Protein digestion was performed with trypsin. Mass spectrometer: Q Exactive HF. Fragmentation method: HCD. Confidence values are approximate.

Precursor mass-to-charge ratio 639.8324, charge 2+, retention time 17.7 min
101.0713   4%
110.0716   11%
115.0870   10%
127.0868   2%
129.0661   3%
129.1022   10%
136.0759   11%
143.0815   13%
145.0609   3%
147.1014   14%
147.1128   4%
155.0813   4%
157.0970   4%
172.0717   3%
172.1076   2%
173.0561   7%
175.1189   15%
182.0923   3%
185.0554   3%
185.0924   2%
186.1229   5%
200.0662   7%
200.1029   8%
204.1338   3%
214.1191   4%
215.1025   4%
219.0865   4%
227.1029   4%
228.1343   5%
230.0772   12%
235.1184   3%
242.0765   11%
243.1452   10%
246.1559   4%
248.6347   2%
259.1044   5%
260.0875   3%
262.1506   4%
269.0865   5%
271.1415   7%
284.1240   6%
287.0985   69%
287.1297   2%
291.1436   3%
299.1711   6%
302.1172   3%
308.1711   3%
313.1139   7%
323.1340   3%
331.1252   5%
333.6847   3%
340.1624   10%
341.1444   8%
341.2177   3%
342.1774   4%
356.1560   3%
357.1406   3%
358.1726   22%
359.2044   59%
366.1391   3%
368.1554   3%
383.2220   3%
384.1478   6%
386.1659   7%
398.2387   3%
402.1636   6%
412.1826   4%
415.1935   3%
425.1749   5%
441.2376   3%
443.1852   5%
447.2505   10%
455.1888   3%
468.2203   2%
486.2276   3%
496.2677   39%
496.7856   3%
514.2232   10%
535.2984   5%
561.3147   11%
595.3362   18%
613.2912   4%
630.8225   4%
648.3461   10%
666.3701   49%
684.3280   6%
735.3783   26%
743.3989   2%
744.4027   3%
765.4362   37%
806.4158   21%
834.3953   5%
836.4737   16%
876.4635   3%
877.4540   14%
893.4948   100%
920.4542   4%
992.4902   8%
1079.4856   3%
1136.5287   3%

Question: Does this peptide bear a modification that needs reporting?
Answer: The answer is no.

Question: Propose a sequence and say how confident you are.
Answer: DGGGVGAVAVHPSR (0.99)

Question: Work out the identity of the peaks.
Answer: 101.07 [int(GA-CO)], 110.07 [H immonium], 129.07 [int(GA)], 129.10 [int(GV-CO)], 145.06 [a2], 157.10 [int(GV)], 172.07 [int(GGG)], 173.06 [b2], 175.12 [y1], 185.09 [int(PS)], 214.12 [int(GGV)], 228.13 [int(VGA)], 230.08 [b3], 235.12 [int(HP)], 259.10 [a4], 262.15 [y2], 269.09 [b4-H2O], 271.14 [int(GGGV)], 287.10 [b4], 299.17 [int(GAVA)], 308.17 [int(AVH)], 341.22 [int(AVAV)], 342.18 [y3-NH3], 358.17 [a5], 359.20 [y3], 368.16 [b5-H2O], 383.22 [y7^2], 386.17 [b5], 415.19 [a6], 425.17 [b6-H2O], 443.19 [b6], 447.25 [y9^2], 486.23 [a7], 496.27 [y4], 496.79 [y10^2], 514.22 [b7], 595.34 [y5], 613.29 [b8], 630.82 [precursor-H2O^2], 666.37 [y6], 684.33 [b9], 765.44 [y7], 836.47 [y8], 876.46 [y9-NH3], 893.49 [y9], 920.45 [b11]
Probably co-isolated: AAGSDAASSPAFAR, 2+, precursor 639.81. Ions: 143.08 [b2], 200.10 [b3], 246.16 [y2], 402.16 [b5], 561.31 [y5], 648.35 [y6], 735.38 [y7], 806.42 [y8], 877.45 [y9], 1136.53 [y12]